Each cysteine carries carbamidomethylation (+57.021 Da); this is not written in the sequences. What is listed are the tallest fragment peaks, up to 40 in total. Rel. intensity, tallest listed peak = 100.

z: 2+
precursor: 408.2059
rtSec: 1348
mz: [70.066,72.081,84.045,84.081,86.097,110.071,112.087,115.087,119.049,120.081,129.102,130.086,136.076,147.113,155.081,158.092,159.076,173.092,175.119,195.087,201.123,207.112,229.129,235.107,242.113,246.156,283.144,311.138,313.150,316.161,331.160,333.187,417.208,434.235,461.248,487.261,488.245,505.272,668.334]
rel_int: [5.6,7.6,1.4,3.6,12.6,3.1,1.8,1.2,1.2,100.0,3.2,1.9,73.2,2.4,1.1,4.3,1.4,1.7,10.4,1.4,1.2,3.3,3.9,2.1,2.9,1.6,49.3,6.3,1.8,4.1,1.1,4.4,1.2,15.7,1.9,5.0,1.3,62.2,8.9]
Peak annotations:
ion	m/z
y(1)+ +R	175.119
y(2)+ +A	246.156
y(3)+ +S	333.187
y(4)+ +T	434.235
y(5)+ +A	505.272
y(6)+ +Y	668.334
b(2)+ +FY	311.138
y(1)-NH3+	158.092
y(2)-NH3+	229.129
y(3)-NH3+	316.161
y(4)-NH3+	417.208
y(5)-H2O+	487.261
y(5)-NH3+	488.245
a(2)+	283.144
AT-H2O internal	155.081
SA internal	159.076
AT internal	173.092
YA-CO internal	207.112
YA internal	235.107
ATSA internal	331.160
Imm-R-NH3	112.087
Imm-F	120.081
Imm-Y	136.076
Suggested sequence: FYATSAR (prob. 0.99)
PTMs: none; Chemical formula: C37H54N10O11; Calculated mass: 814.3974 Da; Mass error: -0.1 ppm; Share of listed intensity explained: 87%; Bonds covered: 6 of 6; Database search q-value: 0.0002

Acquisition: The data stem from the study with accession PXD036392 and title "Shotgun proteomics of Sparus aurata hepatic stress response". Biological source: Sparus aurata. Conditions of this sample: material: liver; trial: net handling; time: 45 days. The peptides come from proteins digested with trypsin. Measured on Q Exactive.